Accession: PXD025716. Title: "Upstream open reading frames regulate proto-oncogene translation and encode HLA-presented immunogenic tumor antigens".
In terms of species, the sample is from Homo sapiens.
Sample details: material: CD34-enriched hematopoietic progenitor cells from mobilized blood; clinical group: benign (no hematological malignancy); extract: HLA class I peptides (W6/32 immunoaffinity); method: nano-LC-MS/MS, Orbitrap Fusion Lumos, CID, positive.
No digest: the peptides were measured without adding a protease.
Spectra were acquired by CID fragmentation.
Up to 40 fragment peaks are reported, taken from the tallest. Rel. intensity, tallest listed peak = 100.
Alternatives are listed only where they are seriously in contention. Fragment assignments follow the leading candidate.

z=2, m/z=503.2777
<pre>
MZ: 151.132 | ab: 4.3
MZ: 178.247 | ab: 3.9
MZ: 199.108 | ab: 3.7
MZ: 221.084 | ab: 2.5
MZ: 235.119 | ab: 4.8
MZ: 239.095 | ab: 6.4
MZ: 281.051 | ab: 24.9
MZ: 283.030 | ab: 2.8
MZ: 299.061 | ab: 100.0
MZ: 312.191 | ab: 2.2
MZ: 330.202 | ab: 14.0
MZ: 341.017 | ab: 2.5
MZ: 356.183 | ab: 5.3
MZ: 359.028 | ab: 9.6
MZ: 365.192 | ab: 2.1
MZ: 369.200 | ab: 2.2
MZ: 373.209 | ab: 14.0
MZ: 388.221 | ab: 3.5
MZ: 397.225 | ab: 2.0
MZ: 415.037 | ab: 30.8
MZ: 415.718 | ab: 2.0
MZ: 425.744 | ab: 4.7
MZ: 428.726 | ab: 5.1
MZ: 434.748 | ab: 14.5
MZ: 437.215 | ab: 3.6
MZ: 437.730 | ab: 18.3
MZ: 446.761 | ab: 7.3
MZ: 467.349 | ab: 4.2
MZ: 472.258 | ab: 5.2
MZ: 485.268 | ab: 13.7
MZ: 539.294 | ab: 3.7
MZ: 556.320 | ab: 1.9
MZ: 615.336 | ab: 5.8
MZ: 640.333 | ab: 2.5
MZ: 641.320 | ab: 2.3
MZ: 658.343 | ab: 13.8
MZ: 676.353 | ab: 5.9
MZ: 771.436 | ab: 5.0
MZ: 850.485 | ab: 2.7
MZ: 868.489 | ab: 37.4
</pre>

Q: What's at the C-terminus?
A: It is leucine or isoleucine (L/I).

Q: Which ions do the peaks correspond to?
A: y8 at 868.49; b8++ at 437.73; y8++ at 434.75; b3-H2O at 373.21; y3 at 330.20; b6-H2O at 658.34; b6 at 676.35; y6 at 615.34; b8-H2O++ at 428.73; y7 at 771.44; b2 at 235.12; y8-H2O++ at 425.74; int(PRSPT) at 539.29; y8-H2O at 850.49; y3-H2O at 312.19

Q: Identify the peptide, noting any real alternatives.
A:
* HPRSPTPTL, probability 99%

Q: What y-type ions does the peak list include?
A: y3, y6, y7 and y8.

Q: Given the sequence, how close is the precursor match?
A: The mass error is +0.5 ppm, as the calculated m/z is 503.2774.